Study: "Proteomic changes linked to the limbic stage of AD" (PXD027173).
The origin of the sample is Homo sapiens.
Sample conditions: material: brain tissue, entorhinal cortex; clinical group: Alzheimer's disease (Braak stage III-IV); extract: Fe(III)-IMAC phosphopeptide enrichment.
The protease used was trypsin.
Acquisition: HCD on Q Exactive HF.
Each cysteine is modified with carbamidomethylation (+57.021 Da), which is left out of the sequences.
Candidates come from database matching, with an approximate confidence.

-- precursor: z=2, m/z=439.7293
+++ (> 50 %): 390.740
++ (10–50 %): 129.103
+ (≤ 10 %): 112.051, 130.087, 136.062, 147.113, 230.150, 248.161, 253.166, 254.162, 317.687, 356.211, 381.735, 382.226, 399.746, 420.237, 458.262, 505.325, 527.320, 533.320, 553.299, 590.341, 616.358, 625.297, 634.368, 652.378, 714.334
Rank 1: PRPS[Phospho]ITK (prob. 0.99)
PTMs: phosphorylation on S4
Chemical formula: C35H64N11O13P
Mass error: +2.0 ppm
Matched intensity: 81%
Cleavages seen: 3 of 6
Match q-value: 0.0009
From protein: Rho GTPase-activating protein 35 (ARHGAP35, Q9NRY4)
Taxon: Homo sapiens
Precursor neutral mass: 877.444 Da
Order not shown by the fragments: P1-R2, P3-I5
Fragment assignments: y1-18 (129.103); y1-17 (130.087); y1 (147.113); y2-18 (230.150); y2 (248.161); b2 (254.162); b6-98^2 (317.687); precursor-98^2 (390.740); b4-98 (420.237); y5-98 (527.320); b5-98 (533.320); y5 (625.297); b6-98 (634.368); b6-18 (714.334)